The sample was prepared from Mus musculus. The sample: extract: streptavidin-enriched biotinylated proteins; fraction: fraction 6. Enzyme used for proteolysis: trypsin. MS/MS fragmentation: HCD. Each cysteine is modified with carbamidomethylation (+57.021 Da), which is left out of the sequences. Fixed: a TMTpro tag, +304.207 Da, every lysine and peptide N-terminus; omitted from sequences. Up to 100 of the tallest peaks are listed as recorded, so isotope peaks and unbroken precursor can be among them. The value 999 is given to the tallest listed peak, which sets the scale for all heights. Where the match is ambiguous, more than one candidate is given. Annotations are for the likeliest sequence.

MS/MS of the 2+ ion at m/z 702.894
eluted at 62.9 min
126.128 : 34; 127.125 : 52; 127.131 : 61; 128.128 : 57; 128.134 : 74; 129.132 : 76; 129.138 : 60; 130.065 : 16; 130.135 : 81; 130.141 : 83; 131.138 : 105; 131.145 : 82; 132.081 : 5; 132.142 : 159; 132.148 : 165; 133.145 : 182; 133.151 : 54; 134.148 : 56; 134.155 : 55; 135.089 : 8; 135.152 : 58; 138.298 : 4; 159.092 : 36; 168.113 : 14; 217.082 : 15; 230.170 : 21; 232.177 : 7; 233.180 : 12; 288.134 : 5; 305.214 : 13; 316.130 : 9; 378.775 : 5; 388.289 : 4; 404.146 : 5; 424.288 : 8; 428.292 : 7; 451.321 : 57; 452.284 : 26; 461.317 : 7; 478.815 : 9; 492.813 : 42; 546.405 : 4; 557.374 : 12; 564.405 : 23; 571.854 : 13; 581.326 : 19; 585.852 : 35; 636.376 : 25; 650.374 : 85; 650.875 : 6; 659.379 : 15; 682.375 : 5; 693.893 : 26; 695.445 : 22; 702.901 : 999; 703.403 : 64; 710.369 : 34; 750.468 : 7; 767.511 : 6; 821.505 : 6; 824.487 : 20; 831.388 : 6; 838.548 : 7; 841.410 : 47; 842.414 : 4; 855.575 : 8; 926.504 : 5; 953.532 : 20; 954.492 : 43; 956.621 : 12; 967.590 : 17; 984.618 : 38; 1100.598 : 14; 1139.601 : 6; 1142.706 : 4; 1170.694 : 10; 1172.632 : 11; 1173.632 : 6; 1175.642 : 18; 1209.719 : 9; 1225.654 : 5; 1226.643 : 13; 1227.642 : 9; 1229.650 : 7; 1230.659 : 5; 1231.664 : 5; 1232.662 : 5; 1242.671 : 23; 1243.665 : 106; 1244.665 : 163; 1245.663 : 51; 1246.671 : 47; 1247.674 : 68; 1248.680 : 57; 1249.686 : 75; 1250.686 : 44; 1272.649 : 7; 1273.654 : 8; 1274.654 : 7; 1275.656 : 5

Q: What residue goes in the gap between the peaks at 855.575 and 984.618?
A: Delta = 129.043; match: glutamate (E) (residue mass 129.043).

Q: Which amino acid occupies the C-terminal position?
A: Serine, symbol S.

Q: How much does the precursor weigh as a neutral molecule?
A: By the relation M = (m/z − 1.00728) × 2, M is 1403.773 Da.

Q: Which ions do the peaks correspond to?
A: 126.128 reporter ion, 127.125 reporter ion, 127.131 reporter ion, 128.128 reporter ion, 128.134 reporter ion, 129.132 reporter ion, 129.138 reporter ion, 130.135 reporter ion, 130.141 reporter ion, 131.138 reporter ion, 131.145 reporter ion, 132.142 reporter ion, 132.148 reporter ion, 133.145 reporter ion, 133.151 reporter ion, 134.148 reporter ion, 134.155 reporter ion, 135.152 reporter ion, 159.092 W immonium, 217.082 y2-H2O, 305.214 whole tag, 428.292 b5++, 461.317 b1, 492.813 b6++, 546.405 a2, 557.374 b2-NH3, 585.852 b7++, 650.374 b8++, 650.875 b8++ M+1, 693.893 parent-H2O++, 767.511 b4-NH3, 831.388 y7, 838.548 b5-NH3, 855.575 b5, 956.621 a6, 967.590 b6-NH3, 984.618 b6, 1142.706 a7, 1170.694 b7

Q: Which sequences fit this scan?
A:
1. RIPLAEWES [0.99]

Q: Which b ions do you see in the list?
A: b1, b5, b6, b7 and b8.

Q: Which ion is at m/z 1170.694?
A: m/z 1170.694 represents b7, namely the first 7 residues (RIPLAEW), charge 1+.